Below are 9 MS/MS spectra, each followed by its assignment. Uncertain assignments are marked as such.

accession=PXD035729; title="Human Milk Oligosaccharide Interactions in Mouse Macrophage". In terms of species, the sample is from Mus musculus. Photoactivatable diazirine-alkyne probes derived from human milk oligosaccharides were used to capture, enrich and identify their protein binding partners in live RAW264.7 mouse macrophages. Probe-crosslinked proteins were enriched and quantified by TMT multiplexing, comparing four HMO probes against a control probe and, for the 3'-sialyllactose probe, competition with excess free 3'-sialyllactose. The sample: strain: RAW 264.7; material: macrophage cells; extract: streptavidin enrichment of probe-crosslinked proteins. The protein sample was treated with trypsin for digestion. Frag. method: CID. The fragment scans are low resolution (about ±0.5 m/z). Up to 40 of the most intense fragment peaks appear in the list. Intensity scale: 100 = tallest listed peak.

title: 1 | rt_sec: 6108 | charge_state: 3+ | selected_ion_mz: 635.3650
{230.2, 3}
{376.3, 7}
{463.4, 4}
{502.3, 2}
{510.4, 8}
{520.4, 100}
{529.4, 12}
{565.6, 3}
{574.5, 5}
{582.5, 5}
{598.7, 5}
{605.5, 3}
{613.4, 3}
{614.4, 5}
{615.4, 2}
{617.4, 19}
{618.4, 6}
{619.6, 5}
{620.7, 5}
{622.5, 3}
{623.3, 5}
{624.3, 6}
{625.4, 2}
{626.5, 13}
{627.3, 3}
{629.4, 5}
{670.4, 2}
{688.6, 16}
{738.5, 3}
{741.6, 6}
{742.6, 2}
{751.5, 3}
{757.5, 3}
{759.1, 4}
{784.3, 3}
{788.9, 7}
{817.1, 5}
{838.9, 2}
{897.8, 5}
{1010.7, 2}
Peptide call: (tmt)-VVEIAPATHLDP(ox)QLR (0.70)
Precursor neutral mass: 1903.073 Da
Identified fragments: 529.4 [y4] | 757.5 [y6] | 582.5 [y10++] | 617.4 [y11++] | 670.4 [b4] | 741.6 [b5] | 1010.7 [b8] | 574.5 [b9++] | 688.6 [b11++] | 626.5 [y5-H2O] | 520.4 [y14-H2O+++ or y14-NH3+++] | 742.6 [b5 isotope]

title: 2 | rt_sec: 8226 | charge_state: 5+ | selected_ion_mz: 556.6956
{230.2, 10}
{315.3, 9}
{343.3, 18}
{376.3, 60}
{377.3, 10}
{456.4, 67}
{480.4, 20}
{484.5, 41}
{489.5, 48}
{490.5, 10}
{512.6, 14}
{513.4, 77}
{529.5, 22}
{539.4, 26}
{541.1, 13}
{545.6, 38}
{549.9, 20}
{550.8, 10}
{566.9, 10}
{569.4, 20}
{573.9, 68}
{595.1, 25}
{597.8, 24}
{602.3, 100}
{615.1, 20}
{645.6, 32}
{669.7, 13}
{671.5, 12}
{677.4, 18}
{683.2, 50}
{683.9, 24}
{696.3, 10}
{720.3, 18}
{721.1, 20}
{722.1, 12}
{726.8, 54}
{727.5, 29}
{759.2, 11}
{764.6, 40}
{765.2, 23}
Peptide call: (tmt)-IITHPNFNGNTLDNDIMLIK(tmt) with a calcium ion in place of two protons (+37.947 Da) (unlocalised) (0.40)
Precursor neutral mass: 2778.442 Da
Identified fragments: 376.3 [y1] | 489.5 [y2] | 602.3 [y3] | 615.1 [y8++] | 671.5 [y9++] | 343.3 [b1] | 456.4 [b2] | 669.7 [b10++] | 720.3 [b11++] | 539.4 [b3-H2O] | 315.3 [a1] | 529.5 [a3] | 377.3 [y1 isotope] | 490.5 [y2 isotope]

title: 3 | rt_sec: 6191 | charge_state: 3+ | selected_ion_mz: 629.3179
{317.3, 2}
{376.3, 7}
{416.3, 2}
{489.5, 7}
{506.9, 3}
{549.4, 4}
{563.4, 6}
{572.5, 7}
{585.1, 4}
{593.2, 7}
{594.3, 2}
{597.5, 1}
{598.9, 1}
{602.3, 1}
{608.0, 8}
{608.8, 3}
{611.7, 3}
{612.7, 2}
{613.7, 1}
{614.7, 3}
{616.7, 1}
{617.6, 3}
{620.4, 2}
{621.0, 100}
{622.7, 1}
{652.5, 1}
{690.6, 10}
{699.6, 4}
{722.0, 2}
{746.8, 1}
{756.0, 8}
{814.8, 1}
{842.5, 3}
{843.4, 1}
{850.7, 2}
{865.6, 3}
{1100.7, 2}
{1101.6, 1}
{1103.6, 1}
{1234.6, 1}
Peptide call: VLGDLSSEDGC(cam)TYLK(tmt) (0.70)
Precursor neutral mass: 1884.932 Da
Identified fragments: 376.3 [y1] | 489.5 [y2] | 608.0 [y8++] | 1234.6 [b12] | 699.6 [b13++] | 756.0 [b14++] | 690.6 [b13-H2O++]

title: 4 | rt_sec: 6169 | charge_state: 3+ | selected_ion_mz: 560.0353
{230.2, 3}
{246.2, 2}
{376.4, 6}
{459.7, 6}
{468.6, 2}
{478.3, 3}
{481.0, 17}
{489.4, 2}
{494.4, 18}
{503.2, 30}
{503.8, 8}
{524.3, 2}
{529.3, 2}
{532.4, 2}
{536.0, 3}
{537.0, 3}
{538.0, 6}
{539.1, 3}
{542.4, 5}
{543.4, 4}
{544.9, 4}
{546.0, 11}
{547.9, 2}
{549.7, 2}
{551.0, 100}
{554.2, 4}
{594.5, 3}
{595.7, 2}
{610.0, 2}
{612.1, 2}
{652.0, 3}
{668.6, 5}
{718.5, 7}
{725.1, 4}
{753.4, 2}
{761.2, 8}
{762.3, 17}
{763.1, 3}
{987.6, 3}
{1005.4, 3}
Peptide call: (tmt)-IFIK(tmt)NLDK(tmt) (0.60)
Precursor neutral mass: 1677.084 Da
Identified fragments: 376.4 [y1] | 718.5 [y4] | 668.6 [y7++] | 481.0 [b4++] | 538.0 [b5++] | 594.5 [b6++] | 652.0 [b7++] | 554.2 [prec-H2O+++]

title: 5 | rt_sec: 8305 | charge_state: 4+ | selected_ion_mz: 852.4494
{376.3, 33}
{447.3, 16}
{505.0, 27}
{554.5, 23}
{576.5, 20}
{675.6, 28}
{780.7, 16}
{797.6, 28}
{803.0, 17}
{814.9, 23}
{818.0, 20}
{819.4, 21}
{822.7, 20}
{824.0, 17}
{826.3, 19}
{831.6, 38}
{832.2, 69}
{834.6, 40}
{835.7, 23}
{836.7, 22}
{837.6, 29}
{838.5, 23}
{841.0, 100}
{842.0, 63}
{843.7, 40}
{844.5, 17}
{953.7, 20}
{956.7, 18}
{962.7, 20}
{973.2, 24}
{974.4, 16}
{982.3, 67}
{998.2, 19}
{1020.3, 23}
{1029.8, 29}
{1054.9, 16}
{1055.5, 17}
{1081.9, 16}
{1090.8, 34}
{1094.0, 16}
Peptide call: no peptide assigned
Precursor neutral mass: 3405.768 Da

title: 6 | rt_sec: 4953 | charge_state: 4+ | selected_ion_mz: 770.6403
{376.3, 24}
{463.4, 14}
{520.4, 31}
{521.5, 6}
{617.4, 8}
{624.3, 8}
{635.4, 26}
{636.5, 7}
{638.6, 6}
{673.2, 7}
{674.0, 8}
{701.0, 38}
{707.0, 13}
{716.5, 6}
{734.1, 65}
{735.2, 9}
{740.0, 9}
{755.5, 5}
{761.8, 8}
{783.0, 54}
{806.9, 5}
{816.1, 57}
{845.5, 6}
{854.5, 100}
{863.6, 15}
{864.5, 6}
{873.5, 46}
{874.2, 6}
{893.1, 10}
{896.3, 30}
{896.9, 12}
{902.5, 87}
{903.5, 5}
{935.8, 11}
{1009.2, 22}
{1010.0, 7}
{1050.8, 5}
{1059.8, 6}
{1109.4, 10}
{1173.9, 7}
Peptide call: (tmt)-LHDEDHTVVASN(-nh3)NGPAFTVEVDGSK(tmt) (0.20); else (tmt)-LHDEDHTVVASNN(-nh3)GPAFTVEVDGSK(tmt) (0.20)
Positional isomers that this scan does not fully resolve.
Precursor neutral mass: 3078.532 Da
Identified fragments (top candidate): 376.3 [y1] | 463.4 [y2] | 520.4 [y3] | 635.4 [y4] | 863.6 [y6] | 638.6 [b9++] | 674.0 [b10++] | 935.8 [b16++] | 1009.2 [b17++] | 1059.8 [b18++] | 707.0 [b18+++] | 1109.4 [b19++] | 740.0 [b19+++] | 1173.9 [b20++] | 783.0 [b20+++] | 816.1 [b21+++] | 854.5 [b22+++] | 873.5 [b23+++] | 617.4 [y4-H2O] | 716.5 [y5-H2O] | 845.5 [y6-H2O] | 902.5 [b24+++ or y16++] | 521.5 [y3 isotope] | 636.5 [y4 isotope] | 864.5 [y6 isotope]

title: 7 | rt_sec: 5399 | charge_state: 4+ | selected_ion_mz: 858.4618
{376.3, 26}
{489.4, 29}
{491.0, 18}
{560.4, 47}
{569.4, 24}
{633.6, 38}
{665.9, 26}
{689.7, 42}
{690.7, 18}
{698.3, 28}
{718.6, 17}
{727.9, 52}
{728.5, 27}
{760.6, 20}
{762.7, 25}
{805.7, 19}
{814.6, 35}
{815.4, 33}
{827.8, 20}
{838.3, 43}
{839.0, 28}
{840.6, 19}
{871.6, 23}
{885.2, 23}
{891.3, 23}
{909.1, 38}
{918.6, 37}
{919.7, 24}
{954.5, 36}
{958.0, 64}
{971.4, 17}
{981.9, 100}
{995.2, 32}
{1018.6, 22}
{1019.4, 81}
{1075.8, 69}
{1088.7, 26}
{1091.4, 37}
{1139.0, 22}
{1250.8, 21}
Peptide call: (tmt)-GVEVTVGHEQEEGGK(tmt)WPYAGTAEAIK(tmt) isolated at M+1 (0.85)
Molecular formula: C145[13C]12H244N35[15N]3O47
Monoisotopic mass: 3428.8185 Da
Precursor neutral mass: 3429.818 Da (M+1 peak)
Identified fragments: 376.3 [y1] | 489.4 [y2] | 560.4 [y3] | 760.6 [y5] | 918.6 [y7] | 718.6 [y11++] | 954.5 [y14++] | 1018.6 [y15++] | 814.6 [b6] | 871.6 [b7] | 569.4 [b9++] | 633.6 [b10++] | 698.3 [b11++] | 762.7 [b12++] | 665.9 [b15+++] | 1091.4 [b16++] | 727.9 [b16+++] | 838.3 [b19+++] | 919.7 [y7 isotope]

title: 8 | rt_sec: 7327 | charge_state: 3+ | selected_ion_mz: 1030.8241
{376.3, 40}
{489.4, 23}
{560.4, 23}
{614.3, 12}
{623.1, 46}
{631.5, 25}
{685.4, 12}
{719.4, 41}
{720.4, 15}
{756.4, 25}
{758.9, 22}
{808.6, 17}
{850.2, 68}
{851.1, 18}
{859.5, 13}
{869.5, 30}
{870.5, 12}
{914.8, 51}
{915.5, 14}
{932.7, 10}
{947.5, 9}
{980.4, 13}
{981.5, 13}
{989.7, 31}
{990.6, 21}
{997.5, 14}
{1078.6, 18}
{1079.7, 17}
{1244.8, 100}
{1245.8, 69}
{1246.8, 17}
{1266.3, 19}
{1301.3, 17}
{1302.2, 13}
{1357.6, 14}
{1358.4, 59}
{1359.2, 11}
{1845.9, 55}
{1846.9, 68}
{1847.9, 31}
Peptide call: (tmt)-TEQPMM(ox)C(cam)AYC(cam)VTEPSAGSDVAAIK(tmt) (0.45); else (tmt)-TEQPM(ox)MC(cam)AYC(cam)VTEPSAGSDVAAIK(tmt) (0.40)
Positional isomers that this scan does not fully resolve.
Precursor neutral mass: 3089.450 Da
Identified fragments (top candidate): 376.3 [y1] | 489.4 [y2] | 631.5 [y4] | 932.7 [y7] | 989.7 [y8] | 1244.8 [y11] | 623.1 [y11++] | 685.4 [b4] | 1357.6 [b9] | 859.5 [b12++] | 1846.9 [b13] | 1266.3 [b21++] | 1358.4 [b23++] | 560.4 [y3 or a3] | 990.6 [y8 isotope] | 1245.8 [y11 isotope] | 1847.9 [b13 isotope]

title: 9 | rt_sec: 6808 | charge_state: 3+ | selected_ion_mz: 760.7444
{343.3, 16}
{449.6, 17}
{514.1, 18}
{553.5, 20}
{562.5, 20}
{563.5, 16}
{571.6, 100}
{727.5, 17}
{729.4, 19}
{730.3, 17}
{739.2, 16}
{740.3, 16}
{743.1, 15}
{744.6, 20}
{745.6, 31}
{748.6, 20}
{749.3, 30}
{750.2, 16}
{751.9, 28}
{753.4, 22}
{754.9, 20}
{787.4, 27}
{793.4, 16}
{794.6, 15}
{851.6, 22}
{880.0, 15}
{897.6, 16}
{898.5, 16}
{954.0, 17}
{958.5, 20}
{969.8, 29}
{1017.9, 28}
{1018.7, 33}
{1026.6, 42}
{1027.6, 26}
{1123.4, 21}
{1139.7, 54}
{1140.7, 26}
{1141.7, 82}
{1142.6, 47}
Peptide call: no confident match
Precursor neutral mass: 2279.211 Da